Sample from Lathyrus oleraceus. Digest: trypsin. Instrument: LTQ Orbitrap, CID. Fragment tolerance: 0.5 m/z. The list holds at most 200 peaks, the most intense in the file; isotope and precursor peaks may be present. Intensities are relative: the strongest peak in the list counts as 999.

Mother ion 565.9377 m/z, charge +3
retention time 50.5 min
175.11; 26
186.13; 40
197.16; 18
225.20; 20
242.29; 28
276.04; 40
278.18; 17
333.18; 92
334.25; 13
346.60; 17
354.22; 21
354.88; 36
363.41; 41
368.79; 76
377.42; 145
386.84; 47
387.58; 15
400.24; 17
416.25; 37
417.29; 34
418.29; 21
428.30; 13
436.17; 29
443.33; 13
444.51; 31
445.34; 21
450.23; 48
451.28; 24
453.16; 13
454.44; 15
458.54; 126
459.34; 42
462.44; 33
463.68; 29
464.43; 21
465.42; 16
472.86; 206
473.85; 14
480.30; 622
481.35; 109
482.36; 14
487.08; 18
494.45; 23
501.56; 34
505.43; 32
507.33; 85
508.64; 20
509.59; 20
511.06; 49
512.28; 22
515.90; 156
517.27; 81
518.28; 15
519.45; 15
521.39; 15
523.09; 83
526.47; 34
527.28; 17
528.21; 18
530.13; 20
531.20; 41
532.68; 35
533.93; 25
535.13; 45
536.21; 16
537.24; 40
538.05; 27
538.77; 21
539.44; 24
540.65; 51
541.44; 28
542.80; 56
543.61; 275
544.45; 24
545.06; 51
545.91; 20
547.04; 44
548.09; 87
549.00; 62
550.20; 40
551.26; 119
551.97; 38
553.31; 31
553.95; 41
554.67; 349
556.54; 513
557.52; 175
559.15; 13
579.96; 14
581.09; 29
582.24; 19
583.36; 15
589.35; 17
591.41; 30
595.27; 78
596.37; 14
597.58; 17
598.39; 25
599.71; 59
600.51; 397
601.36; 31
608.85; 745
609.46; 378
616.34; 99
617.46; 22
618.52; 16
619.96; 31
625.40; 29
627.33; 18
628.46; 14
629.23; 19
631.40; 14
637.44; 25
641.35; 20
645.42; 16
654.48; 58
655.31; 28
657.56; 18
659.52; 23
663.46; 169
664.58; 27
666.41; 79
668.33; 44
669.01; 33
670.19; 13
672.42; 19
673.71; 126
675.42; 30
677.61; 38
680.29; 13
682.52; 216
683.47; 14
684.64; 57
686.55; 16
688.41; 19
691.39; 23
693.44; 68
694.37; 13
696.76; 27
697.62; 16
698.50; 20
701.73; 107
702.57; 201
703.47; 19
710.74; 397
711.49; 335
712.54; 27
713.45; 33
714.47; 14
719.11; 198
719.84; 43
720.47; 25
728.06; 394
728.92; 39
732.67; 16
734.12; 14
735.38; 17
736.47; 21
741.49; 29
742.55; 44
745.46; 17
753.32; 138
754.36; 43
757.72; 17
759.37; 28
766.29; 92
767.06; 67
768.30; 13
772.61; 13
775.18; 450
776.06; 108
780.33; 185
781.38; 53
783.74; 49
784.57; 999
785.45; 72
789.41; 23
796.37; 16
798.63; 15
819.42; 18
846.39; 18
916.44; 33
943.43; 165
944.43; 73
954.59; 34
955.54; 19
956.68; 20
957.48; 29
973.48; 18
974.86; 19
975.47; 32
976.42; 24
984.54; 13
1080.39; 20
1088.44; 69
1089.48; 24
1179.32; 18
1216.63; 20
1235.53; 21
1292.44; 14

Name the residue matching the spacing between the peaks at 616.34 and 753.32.
Measured gap 136.98 versus residue mass 137.06: a match to histidine (H).

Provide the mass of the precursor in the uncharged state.
Mass (neutral) 1694.791 Da, computed as (m/z − 1.00728) × 3.

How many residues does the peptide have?
The peptide has 15 residues.

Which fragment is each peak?
333.18 y3 +GKE; 480.30 y4 +F; 595.27 y5 +D; 666.41 y6 +A; 780.33 y7 +N; 943.43 y8 +Y; 1080.39 y9 +H; 663.46 y12(2+) +SSA; 728.06 y13(2+) +E; 784.57 y14(2+) +L; 242.29 b2 +KL; 616.34 b6; 753.32 b7 +H; 377.42 b7(2+); 916.44 b8 +Y; 515.90 b9(2+) +N; 551.26 b10(2+) +A; 608.85 b11(2+) +D; 682.52 b12(2+) +F; 710.74 b13(2+) +G; 775.18 b14(2+) +K; 481.35 y4 isotope; 596.37 y5 isotope; 617.46 b6 isotope; 754.36 b7 isotope; 781.38 y7 isotope; 944.43 y8 isotope

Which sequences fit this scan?
KLESSAHYNADFGKE
Conf.: high, 99%

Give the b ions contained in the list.
b2, b6, b7, b8, b9, b10, b11, b12, b13 and b14.